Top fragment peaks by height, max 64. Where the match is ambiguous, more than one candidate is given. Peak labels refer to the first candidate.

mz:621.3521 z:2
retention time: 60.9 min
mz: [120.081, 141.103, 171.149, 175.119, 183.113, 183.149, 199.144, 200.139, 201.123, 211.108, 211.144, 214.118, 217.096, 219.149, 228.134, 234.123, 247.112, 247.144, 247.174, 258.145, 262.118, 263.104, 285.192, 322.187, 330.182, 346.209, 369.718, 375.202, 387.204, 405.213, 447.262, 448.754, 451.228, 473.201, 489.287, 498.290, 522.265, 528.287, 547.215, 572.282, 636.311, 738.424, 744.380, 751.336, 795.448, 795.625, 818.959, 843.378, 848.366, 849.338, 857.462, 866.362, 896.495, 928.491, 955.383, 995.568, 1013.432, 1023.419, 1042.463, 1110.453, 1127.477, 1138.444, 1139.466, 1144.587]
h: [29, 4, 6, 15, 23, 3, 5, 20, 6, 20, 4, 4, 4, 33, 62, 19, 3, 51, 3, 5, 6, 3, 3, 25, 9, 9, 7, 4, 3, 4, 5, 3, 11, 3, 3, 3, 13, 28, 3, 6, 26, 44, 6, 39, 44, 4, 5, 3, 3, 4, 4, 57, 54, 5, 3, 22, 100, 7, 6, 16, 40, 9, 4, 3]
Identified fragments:
175.12: y1 +R
528.29: y5
738.42: y7 +PL
369.72: y7^2
795.45: y8 +G
896.50: y9 +T
448.75: y9^2
995.57: y10 +V
498.29: y10^2
247.14: b2 +VF
346.21: b3 +V
447.26: b4 +T
489.29: y10-H2O^2
219.15: a2
258.15: int. VTG
405.21: int. FVTG
120.08: Imm-F
Peptide matches:
1. VFVTGPLPAQGR (99%)
Elemental formula: C57H92N16O15
Precursor error: -2.5 ppm
From protein: RCG54768, isoform CRA_b (rCG_54768, A6IJ79)
Protein's organism: Rattus norvegicus
Residues whose order the peaks leave open: V1-F2, P6-L7, P8-G11

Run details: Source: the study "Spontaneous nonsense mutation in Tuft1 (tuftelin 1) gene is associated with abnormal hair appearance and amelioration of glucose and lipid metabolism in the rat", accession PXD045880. Species of origin: Rattus norvegicus. Sample conditions: strain: BXH6 recombinant inbred; material: liver; genotype: wild type. enzyme=trypsin. Spectra were recorded on Orbitrap Exploris 480 using HCD fragmentation.